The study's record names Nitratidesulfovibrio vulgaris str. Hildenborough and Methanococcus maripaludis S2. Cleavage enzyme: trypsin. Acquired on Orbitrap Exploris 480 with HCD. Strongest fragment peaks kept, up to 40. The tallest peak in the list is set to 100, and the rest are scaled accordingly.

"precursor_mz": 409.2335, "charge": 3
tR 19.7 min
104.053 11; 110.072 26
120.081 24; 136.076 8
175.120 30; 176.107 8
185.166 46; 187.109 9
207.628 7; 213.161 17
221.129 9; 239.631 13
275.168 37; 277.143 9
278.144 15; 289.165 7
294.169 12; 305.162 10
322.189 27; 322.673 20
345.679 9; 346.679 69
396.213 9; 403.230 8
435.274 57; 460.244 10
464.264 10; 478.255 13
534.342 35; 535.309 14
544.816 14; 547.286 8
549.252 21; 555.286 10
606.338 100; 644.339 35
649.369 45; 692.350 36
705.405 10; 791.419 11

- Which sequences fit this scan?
  HRPSVDVLFR
Match probability: 0.99

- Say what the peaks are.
  y1 (175.120), y2 (322.189), y3 (435.274), y4 (534.342), y5 (649.369), y9++ (544.816), b2 (294.169), b4 (478.255), b4++ (239.631), b5++ (289.165), b6 (692.350), b6++ (346.679), b7 (791.419), b7++ (396.213), y2-NH3 (305.162), b2-NH3 (277.143), b3-H2O++ (187.109), b4-H2O (460.244), precursor-H2O+++ (403.230), int(VL-CO) (185.166), int(VL) (213.161), Imm-H (110.072), Imm-F (120.081)

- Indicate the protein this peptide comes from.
  Protein-glutamate methylesterase/protein-glutamine glutaminase 1 (cheB1, P62636, Nitratidesulfovibrio vulgaris), residues 269 to 278.

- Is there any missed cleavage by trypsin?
  It has none.

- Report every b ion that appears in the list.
  b2, b4, b5, b6 and b7.

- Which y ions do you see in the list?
  y1, y2, y3, y4, y5 and y9.